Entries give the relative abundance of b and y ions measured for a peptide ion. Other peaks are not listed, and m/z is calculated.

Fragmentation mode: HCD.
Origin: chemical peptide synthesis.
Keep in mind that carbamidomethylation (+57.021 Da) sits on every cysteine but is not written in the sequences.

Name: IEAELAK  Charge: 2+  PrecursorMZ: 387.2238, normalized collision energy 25
147.113 47 y1
218.150 100 y2
243.134 325 b2
314.171 91 b3
331.234 92 y3
443.214 32 b4
460.277 51 y4
531.314 999 y5
660.356 953 y6

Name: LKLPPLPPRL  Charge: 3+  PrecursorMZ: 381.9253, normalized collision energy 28
132.102 9 y1
226.665 29 b4^2+
241.658 85 y4^2+
242.186 38 b2
275.192 47 b5^2+
288.203 55 y2
355.270 67 b3
385.256 279 y3
395.253 22 y7^2+
452.323 211 b4
482.309 999 y4
549.376 69 b5
595.393 38 y5
662.460 13 b6
692.445 33 y6
789.498 7 y7

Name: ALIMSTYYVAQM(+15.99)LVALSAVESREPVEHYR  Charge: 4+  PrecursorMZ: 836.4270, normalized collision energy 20
175.119 3 y1
185.128 12 b2
298.213 14 b3
429.253 3 b4
516.285 2 b5
700.849 12 y11^2+
701.362 8 y18^3+
736.368 10 y12^2+
744.048 6 y19^3+
767.727 8 y20^3+
779.884 18 y13^2+
780.396 17 b7
800.750 4 y21^3+
836.428 999 y14^2+
855.104 11 y22^3+
871.945 21 y15^2+
909.458 9 y23^3+
921.479 15 y16^2+
943.141 8 y24^3+
943.459 9 b8
978.021 7 y17^2+
1015.832 13 y26^3+
1042.528 8 b9
1051.539 7 y18^2+
1115.568 8 y19^2+
1151.086 6 y20^2+
1200.621 4 y21^2+
1282.152 3 y22^2+

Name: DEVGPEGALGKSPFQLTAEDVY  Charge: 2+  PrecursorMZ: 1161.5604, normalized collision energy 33
182.081 168 y1
245.077 999 b2
281.150 161 y2
344.145 335 b3
401.167 141 b4
498.219 123 b5
627.262 82 b6
684.284 76 b7
697.304 33 y6
755.321 365 b8
756.870 105 b15^2+
813.412 112 b16^2+
863.936 74 b17^2+
868.405 261 b9
899.455 98 b18^2+
925.426 68 b10
1053.521 44 b11
1140.553 265 b12
1384.674 72 b14
1454.716 58 y13
1512.733 53 b15

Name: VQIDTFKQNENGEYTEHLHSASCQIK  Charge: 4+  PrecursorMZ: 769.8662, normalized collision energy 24
147.113 13 y1
228.134 595 b2
260.197 8 y2
341.218 68 b3
456.245 17 b4
465.727 9 y8^2+
522.269 8 y9^2+
537.783 10 b9^2+
548.286 5 y4
557.293 12 b5
587.274 8 y15^3+
590.798 18 y10^2+
602.304 22 b10^2+
625.288 24 y16^3+
635.318 11 y5
655.320 11 y11^2+
659.325 14 b11^2+
668.302 8 y17^3+
687.836 5 b12^2+
704.361 11 b6
705.843 34 y12^2+
706.355 37 y6
749.003 8 y19^3+
752.357 24 b13^2+
787.375 94 y13^2+
791.701 46 y20^3+
793.387 31 y7
840.724 61 y21^3+
851.896 22 y14^2+
874.406 139 y22^3+
880.407 117 y15^2+
912.749 331 y23^3+
930.446 53 y8
937.429 112 y16^2+
939.756 18 b24^3+
950.443 999 y24^3+
977.451 13 b25^3+
993.130 34 y25^3+
1001.950 23 y17^2+
1017.464 5 b17^2+
1043.530 14 y9
1058.971 35 y18^2+
1074.006 7 b18^2+
1123.001 22 y19^2+
1180.589 7 y10
1203.600 5 b10

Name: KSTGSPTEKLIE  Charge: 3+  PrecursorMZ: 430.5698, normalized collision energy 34
148.060 999 y1
216.134 59 b2
231.121 8 b5^2+
261.145 115 y2
279.648 8 b6^2+
317.182 19 b3
374.203 100 b4
415.237 146 y7^2+
458.740 14 b9^2+
461.235 368 b5
487.264 3 y9^2+
502.324 74 y4
515.282 91 b10^2+
571.824 13 b11^2+
631.366 81 y5
659.336 28 b7
732.414 59 y6
788.378 67 b8
829.467 15 y7
916.473 32 b9
1029.557 8 b10

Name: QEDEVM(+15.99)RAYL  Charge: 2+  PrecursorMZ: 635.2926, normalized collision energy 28
132.102 287 y1
258.108 329 b2
295.165 494 y2
384.707 55 y6^2+
488.214 213 b8^2+
502.178 78 b4
522.303 379 y4
569.745 295 b9^2+
669.339 869 y5
768.407 587 y6
897.450 233 y7
904.383 57 b7
975.420 236 b8
1012.477 999 y8
1141.519 200 y9

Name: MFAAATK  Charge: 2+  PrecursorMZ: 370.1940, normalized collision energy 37
147.113 999 y1
248.160 329 y2
279.116 17 b2
319.198 158 y3
390.235 127 y4
461.272 131 y5
608.340 50 y6

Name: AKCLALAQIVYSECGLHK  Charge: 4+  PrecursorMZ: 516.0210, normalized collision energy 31
147.113 519 y1
200.139 112 b2
272.649 79 b5^2+
284.172 301 y2
307.658 49 y5^2+
329.191 58 b6^2+
364.710 122 b7^2+
415.695 191 y7^2+
428.739 59 b8^2+
454.277 150 y4
473.254 293 b4
497.227 828 y8^2+
544.291 719 b5
546.761 629 y9^2+
603.303 450 y10^2+
614.308 381 y5
657.375 618 b6
667.332 193 y11^2+
702.851 140 y12^2+
724.384 135 b13^2+
728.412 280 b7
743.350 293 y6
759.393 47 y13^2+
830.383 956 y7
856.471 369 b8
993.446 999 y8
1092.514 313 y9
1205.598 98 y10

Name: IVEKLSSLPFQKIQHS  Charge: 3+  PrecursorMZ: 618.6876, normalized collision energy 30
106.050 107 y1
213.160 447 b2
243.109 327 y2
306.677 22 y5^2+
342.202 126 b3
370.706 21 y6^2+
371.167 78 y3
379.226 17 b7^2+
435.768 27 b8^2+
444.240 41 y7^2+
470.297 88 b4
484.251 280 y4
492.767 999 y8^2+
549.309 68 y9^2+
583.381 122 b5
592.825 61 y10^2+
612.346 263 y5
636.341 242 y11^2+
670.413 45 b6
692.883 220 y12^2+
740.405 224 y6
756.930 203 y13^2+
757.445 337 b7
806.477 76 b14^2+
821.452 459 y14^2+
870.529 326 b8
870.986 95 y15^2+
887.473 184 y7
984.526 459 y8
1097.610 31 y9
1114.651 26 b10
1184.642 25 y10
1271.674 42 y11
1384.758 20 y12

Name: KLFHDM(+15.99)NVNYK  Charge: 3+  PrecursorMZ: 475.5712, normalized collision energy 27
147.113 262 y1
242.186 30 b2
262.147 4 y4^2+
263.660 63 b4^2+
310.176 199 y2
319.169 4 y5^2+
321.174 134 b5^2+
389.255 30 b3
392.687 29 y6^2+
394.692 49 b6^2+
424.219 219 y3
450.200 80 y7^2+
451.713 99 b7^2+
501.247 125 b8^2+
518.729 564 y8^2+
523.287 99 y4
526.314 73 b4
558.269 175 b9^2+
592.264 663 y9^2+
637.330 178 y5
639.800 86 b10^2+
641.341 29 b5
648.806 999 y10^2+
784.366 87 y6
788.376 10 b6
899.393 124 y7
902.419 15 b7
1001.487 13 b8
1036.452 35 y8
1115.530 26 b9

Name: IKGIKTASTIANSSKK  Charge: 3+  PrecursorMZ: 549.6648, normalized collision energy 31
147.113 114 y1
242.186 166 b2
275.208 41 y2
282.161 21 y5^2+
299.208 53 b3
317.680 87 y6^2+
356.739 16 b7^2+
362.240 43 y3
374.222 111 y7^2+
400.255 44 b8^2+
412.292 42 b4
424.745 58 y8^2+
449.272 89 y4
450.779 87 b9^2+
468.261 40 y9^2+
503.780 11 y10^2+
507.321 77 b10^2+
542.840 34 b11^2+
554.304 33 y11^2+
563.315 294 y5
599.861 16 b12^2+
618.351 189 y12^2+
634.352 659 y6
674.893 31 y13^2+
686.893 9 b14^2+
703.404 999 y14^2+
712.472 30 b7
747.436 161 y7
767.452 290 y15^2+
799.504 27 b8
848.484 72 y8
900.551 160 b9
935.516 83 y9
1006.553 55 y10
1013.635 29 b10
1107.600 82 y11
1235.695 9 y12

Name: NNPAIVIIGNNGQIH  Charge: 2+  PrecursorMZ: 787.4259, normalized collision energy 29
156.077 840 y1
229.093 521 b2
269.161 130 y2
326.146 264 b3
397.183 744 b4
454.241 157 y4
483.262 16 y9^2+
510.267 453 b5
568.284 111 y5
609.336 381 b6
673.383 168 y13^2+
682.327 187 y6
739.348 999 y7
852.432 743 y8
965.516 772 y9
1064.585 889 y10
1177.669 276 y11
1248.706 82 y12
1345.759 177 y13

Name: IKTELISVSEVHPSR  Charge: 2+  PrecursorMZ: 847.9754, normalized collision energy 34
175.119 131 y1
242.186 172 b2
262.151 18 y2
343.234 77 b3
359.204 380 y3
472.277 125 b4
496.263 178 y4
585.361 118 b5
595.331 184 y5
698.445 52 b6
724.374 70 y6
791.433 70 y14^2+
811.406 375 y7
910.474 233 y8
997.506 999 y9
1110.590 655 y10
1223.674 262 y11
1336.747 17 b12
1352.717 149 y12
1453.765 392 y13